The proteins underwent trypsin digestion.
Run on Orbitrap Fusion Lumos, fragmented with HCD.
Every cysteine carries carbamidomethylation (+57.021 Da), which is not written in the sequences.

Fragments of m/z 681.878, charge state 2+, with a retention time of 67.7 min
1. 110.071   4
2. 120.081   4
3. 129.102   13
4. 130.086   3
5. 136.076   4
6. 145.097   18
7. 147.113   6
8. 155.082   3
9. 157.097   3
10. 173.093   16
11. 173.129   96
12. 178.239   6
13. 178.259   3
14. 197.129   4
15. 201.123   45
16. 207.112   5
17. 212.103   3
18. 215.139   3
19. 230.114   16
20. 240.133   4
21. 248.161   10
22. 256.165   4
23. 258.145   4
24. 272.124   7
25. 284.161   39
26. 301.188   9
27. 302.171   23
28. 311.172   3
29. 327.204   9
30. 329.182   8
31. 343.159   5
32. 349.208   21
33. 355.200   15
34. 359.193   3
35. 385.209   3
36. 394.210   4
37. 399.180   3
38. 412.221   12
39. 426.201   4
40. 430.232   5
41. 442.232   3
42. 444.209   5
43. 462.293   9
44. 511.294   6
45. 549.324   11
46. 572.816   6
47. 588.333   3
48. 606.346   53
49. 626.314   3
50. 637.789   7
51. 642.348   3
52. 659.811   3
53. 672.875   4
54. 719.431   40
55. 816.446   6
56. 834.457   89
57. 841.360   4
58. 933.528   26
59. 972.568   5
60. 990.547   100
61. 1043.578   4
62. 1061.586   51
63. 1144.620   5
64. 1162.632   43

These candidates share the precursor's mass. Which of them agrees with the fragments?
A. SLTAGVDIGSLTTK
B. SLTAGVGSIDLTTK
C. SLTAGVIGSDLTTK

Choice A, SLTAGVDIGSLTTK. Matched fragment ions of the b and y series: 15 for A, 12 for B and 12 for C.

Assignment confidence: 99%
Fragment matches:
| m/z | ion |
|---|---|
| 129.102 | y1-H2O+ |
| 130.086 | y1-NH3+ |
| 145.097 | internal TA-CO |
| 147.113 | y1+ |
| 155.082 | internal TA-H2O |
| 157.097 | internal GV |
| 173.093 | internal TA |
| 173.129 | a2+ |
| 197.129 | internal LT-H2O |
| 201.123 | b2+ |
| 212.103 | internal TAG-H2O |
| 215.139 | internal LT |
| 230.114 | internal TAG |
| 240.133 | internal IGS-H2O |
| 248.161 | y2+ |
| 258.145 | internal IGS |
| 272.124 | internal GVD |
| 284.161 | b3-H2O+ |
| 302.171 | b3+ |
| 329.182 | internal TAGV |
| 343.159 | internal AGVD |
| 349.208 | y3+ |
| 355.200 | b4-H2O+ |
| 359.193 | internal GSLT |
| 385.209 | internal GVDI |
| 412.221 | b5-H2O+ |
| 430.232 | b5+ |
| 462.293 | y4+ |
| 549.324 | y5+ |
| 572.816 | y12-H2O++ |
| 588.333 | y6-H2O+ |
| 606.346 | y6+ |
| 626.314 | b7-H2O+ |
| 672.875 | precursor-H2O++ |
| 719.431 | y7+ |
| 816.446 | y8-H2O+ |
| 834.457 | y8+ |
| 933.528 | y9+ |
| 990.547 | y10+ |
| 1043.578 | y11-H2O+ |
| 1061.586 | y11+ |
| 1144.620 | y12-H2O+ |
| 1162.632 | y12+ |